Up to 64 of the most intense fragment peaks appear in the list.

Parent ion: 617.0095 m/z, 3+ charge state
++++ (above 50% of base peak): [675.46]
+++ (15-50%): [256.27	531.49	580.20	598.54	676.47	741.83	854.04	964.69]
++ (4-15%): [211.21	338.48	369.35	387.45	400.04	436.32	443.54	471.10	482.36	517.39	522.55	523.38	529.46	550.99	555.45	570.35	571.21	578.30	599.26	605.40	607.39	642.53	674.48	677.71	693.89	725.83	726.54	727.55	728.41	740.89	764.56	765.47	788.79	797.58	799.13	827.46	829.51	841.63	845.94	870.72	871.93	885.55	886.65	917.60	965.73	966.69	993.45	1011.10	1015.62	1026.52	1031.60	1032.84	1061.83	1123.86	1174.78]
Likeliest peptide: AAILPVHVYPLPQQM[Oxidation]R
ID confidence: 99%
Other candidates: none
Theoretical neutral mass: 1848.0080 Da
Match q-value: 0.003
Observed mass: 1848.007 Da
Cleavage: one end was not made by the enzyme
Order taken from the database: P5-Y9, M15-R16
Annotated peaks: 675.46 y5+, 676.47 y5+ M+1, 531.49 b10++, 964.69 b9+, 256.27 b3+, 854.04 y14++, 885.55 y7+, 443.54 y7++, 1174.78 b11+, 1061.83 b10+, 338.48 y5++, 578.30 y4+, 797.58 y13++, 764.56 b14++, 369.35 b4+, 965.73 b9+ M+1, 1031.60 y8-NH3+, 674.48 a7+, 740.89 y12++

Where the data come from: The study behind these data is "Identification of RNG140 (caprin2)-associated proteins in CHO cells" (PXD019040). The sample comes from Rattus norvegicus. Sample conditions: strain: CHO; material: cells; genotype: stable expression of RNG140-GFP; treatment: anti-GFP immunoprecipitation; extract: immunoprecipitate, in-gel trypsin digest. Proteolysis: trypsin. Instrument: LTQ Orbitrap Elite. Fragment masses are of low resolution, good to about 0.5 m/z.